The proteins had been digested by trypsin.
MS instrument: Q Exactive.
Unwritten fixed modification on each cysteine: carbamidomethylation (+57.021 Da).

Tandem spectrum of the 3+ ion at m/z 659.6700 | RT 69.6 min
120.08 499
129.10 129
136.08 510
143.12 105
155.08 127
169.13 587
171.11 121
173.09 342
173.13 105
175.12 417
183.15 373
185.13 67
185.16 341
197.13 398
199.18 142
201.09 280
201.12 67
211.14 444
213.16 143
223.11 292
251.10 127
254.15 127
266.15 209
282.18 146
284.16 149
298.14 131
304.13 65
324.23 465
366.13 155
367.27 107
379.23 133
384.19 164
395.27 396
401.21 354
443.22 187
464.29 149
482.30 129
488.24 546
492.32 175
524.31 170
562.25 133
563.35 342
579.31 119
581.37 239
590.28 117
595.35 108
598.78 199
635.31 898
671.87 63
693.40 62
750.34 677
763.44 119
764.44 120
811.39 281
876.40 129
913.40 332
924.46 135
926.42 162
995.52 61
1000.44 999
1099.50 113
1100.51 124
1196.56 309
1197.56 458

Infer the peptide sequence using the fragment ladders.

The uncharged mass of the precursor at m/z 659.6700 (3+) is 1975.988 Da.

The y series is read from the C-terminus and starts from water plus a proton (19.018):
y1 175.12: +156.10 = R
y3 401.21: +226.09 = tentatively E + P, order unknown
y4 488.24: +87.03 = S
y5 635.31: +147.07 = F
y6 750.34: +115.03 = D
y7 913.40: +163.06 = Y
y8 1000.44: +87.04 = S
y9 1099.50: +99.06 = V
y10 1196.56: +97.06 = P
End of the y ladder to MH+: 780.44 = a gap (residues unknown)

Series: b; read from: N-terminus; start: a proton (1.007):
b2 201.09: +200.08 = tentatively A + E, order unknown
b3 298.14: +97.05 = P
b5 524.31: +226.17 = a mass that would fit L/I + L/I
b6 595.35: +71.04 = A

Given the precursor mass, the b ion at 595.35 and the y ion at 1196.56 break bonds that are 186.09 apart: tentatively W, or S + V, order unknown

Sequence with mass gaps: [200.08 Da]P[226.17 Da]A[186.09 Da]PVSYDFS[226.09 Da]R.

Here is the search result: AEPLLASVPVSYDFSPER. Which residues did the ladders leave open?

AE accounts for the 200.08 gap (calc. 200.080).
LL accounts for the 226.17 gap (calc. 226.168).
SV accounts for the 186.09 gap (calc. 186.100).
PE accounts for the 226.09 gap (calc. 226.095).
The peptide's calculated mass is 1975.989 Da.

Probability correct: 99%
Annotation:
* 120.08 = imm. F
* 136.08 = imm. Y
* 169.13 = internal VP-28
* 173.09 = a2
* 175.12 = y1
* 183.15 = internal PL-28
* 185.13 = internal LA
* 197.13 = internal VP
* 201.09 = b2
* 211.14 = internal PL
* 223.11 = internal SY-28
* 251.10 = internal SY
* 266.15 = internal SVP-18
* 284.16 = internal SVP
* 298.14 = b3
* 324.23 = internal PLL
* 366.13 = internal SYD
* 384.19 = y3-17
* 395.27 = internal PLLA
* 401.21 = y3
* 482.30 = internal PLLAS
* 488.24 = y4
* 524.31 = b5
* 562.25 = internal PVSYD
* 581.37 = internal PLLASV
* 595.35 = b6
* 598.78 = y10(2+)
* 635.31 = y5
* 750.34 = y6
* 763.44 = b8-18
* 913.40 = y7
* 1000.44 = y8
* 1099.50 = y9
* 1100.51 = y9 iso1
* 1196.56 = y10